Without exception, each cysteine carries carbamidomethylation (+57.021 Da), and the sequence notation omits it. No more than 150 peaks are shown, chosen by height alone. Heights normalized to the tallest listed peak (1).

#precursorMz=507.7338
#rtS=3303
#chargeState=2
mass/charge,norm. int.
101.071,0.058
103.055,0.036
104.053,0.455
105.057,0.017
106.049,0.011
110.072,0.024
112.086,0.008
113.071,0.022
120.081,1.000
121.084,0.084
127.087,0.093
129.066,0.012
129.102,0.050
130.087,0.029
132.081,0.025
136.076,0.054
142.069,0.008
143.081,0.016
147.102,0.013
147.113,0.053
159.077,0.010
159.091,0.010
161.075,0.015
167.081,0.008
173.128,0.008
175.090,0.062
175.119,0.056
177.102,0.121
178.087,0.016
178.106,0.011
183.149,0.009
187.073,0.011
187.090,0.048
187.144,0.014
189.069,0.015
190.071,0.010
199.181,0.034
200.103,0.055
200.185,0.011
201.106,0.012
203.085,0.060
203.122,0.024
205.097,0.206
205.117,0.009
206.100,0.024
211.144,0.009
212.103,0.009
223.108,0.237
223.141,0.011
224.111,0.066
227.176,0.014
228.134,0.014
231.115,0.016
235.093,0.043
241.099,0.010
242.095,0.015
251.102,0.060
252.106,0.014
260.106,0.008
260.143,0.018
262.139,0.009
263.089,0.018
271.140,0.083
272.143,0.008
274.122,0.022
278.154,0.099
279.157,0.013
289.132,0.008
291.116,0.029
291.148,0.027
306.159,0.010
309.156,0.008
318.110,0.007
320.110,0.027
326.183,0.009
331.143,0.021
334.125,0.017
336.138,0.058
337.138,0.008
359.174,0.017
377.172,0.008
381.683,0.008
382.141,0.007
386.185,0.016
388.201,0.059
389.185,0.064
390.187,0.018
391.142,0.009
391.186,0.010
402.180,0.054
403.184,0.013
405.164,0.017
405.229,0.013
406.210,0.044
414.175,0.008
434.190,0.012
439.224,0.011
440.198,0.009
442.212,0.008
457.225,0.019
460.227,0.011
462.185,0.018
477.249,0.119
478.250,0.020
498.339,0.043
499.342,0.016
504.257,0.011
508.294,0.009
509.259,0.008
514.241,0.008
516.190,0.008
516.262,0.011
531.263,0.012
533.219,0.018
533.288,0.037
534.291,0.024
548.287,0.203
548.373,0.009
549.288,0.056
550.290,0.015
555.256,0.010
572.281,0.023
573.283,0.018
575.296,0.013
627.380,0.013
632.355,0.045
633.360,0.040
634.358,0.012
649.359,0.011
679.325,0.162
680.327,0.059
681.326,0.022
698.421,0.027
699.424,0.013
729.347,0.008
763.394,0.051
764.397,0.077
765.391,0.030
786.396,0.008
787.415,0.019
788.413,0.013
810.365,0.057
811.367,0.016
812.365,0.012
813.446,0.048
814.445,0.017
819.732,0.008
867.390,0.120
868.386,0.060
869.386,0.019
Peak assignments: 101.071 (Q immonium), 104.053 (M immonium), 105.057 (M immonium 13C), 120.081 (F immonium), 121.084 (F immonium 13C), 129.102 (y1-H2O), 130.087 (y1-NH3), 143.081 (int. AA), 147.113 (y1), 161.075 (int. GM-CO), 175.090 (int. MA-CO), 177.102 (a2), 178.106 (a2 13C), 187.090 (b2-H2O), 189.069 (int. GM), 200.103 (int. AQ), 201.106 (int. AQ 13C), 203.085 (int. MA), 205.097 (b2), 206.100 (b2 13C), 235.093 (int. MM-CO), 260.106 (int. QM), 260.143 (y2-H2O), 263.089 (int. MM), 271.140 (int. AAQ), 272.143 (int. AAQ 13C), 274.122 (int. MAA), 278.154 (y2), 279.157 (y2 13C), 320.110 (int. GMM), 331.143 (int. AQM), 334.125 (int. MMA), 336.138 (b3), 337.138 (b3 13C), 388.201 (y3-H2O), 389.185 (y3-NH3), 390.187 (y3-NH3 13C), 402.180 (int. MAAQ), 403.184 (int. MAAQ 13C), 405.164 (int. MMAA), 406.210 (y3), 460.227 (y4-NH3), 477.249 (y4), 478.250 (y4 13C), 531.263 (y5-NH3), 548.287 (y5), 549.288 (y5 13C), 550.290 (y5 13C2), 679.325 (y6), 680.327 (y6 13C), 681.326 (y6 13C2), 810.365 (y7), 811.367 (y7 13C), 812.365 (y7 13C2), 867.390 (y8), 868.386 (y8 13C), 869.386 (y8 13C2)
Top hit: FGMMAAQMK, probability 99%
Elemental formula: C43H71N11O11S3
Theoretical neutral mass: 1013.4497 Da
Error: +3.3 ppm
Explained intensity: 67%
Bond coverage: 8 of 8
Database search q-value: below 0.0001
Precursor neutral mass: 1013.453 Da
Probable co-eluting peptide: SYMVQVMR (2+, m/z 507.25): 175.119 (y1), 251.102 (b2), 306.159 (y2), 382.141 (b3), 405.229 (y3), 533.288 (y4), 632.355 (y5), 763.394 (y6)

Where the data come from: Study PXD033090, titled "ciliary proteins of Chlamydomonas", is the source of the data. Species: Chlamydomonas reinhardtii. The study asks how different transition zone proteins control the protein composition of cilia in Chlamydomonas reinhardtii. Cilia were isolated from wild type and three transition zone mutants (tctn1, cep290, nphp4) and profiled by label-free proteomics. The proteins were cleaved with trypsin. Instrument: Q Exactive HF (fragmentation by HCD).